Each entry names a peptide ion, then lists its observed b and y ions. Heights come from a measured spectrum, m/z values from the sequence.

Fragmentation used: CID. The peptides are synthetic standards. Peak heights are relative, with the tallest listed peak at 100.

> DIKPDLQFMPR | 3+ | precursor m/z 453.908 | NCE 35
[957.504,4] = b8+
[810.436,15] = b7+
[682.377,23] = b6+
[678.339,4] = y5+
[593.302,1] = b10++
[569.293,8] = b5+
[566.303,89] = y9++
[550.281,100] = y4+
[544.776,6] = b9++
[502.255,7] = y8++
[479.256,25] = b8++
[405.721,100] = b7++
[403.212,32] = y3+
[396.215,11] = y6++
[357.213,6] = b3+
[341.692,30] = b6++
[339.673,12] = y5++
[275.644,22] = y4++
[272.172,22] = y2+
[229.118,24] = b2+
[227.637,7] = b4++
[202.110,4] = y3++
[175.119,2] = y1+

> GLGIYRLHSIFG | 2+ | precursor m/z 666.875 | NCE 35
[1162.637,2] = y10+
[1110.642,7] = b10+
[997.558,10] = b9+
[992.531,16] = y8+
[910.526,37] = b8+
[829.468,5] = y7+
[773.467,14] = b7+
[660.383,2] = b6+
[638.364,7] = y11++
[629.359,100] = b11++
[581.822,14] = y10++
[560.283,9] = y5+
[555.825,94] = b10++
[553.311,4] = y9++
[504.282,1] = b5+
[499.283,41] = b9++
[455.767,14] = b8++
[423.224,3] = y4+
[341.218,2] = b4+
[336.192,2] = y3+
[228.134,2] = b3+
[223.108,7] = y2+

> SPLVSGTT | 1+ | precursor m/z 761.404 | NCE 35
[674.372,1] = y7+
[642.346,100] = b7+
[577.319,9] = y6+
[541.298,34] = b6+
[484.277,44] = b5+
[464.235,23] = y5+
[397.245,84] = b4+
[365.167,2] = y4+
[298.176,34] = b3+

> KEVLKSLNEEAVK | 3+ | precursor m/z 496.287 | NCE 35
[1017.557,2] = y9+
[889.463,9] = y8+
[802.430,4] = y7+
[689.346,12] = y6+
[685.424,3] = b6+
[679.880,100] = y12++
[670.875,34] = b12++
[621.340,7] = b11++
[615.359,53] = y11++
[598.392,7] = b5+
[585.822,4] = b10++
[575.304,5] = y5+
[565.824,12] = y10++
[521.301,1] = b9++
[509.282,5] = y9++
[470.297,9] = b4+
[456.779,1] = b8++
[446.261,5] = y4+
[445.235,2] = y8++
[401.719,1] = y7++
[399.758,1] = b7++
[357.213,2] = b3+
[317.218,3] = y3+
[258.145,1] = b2+
[246.181,1] = y2+
[147.113,2] = y1+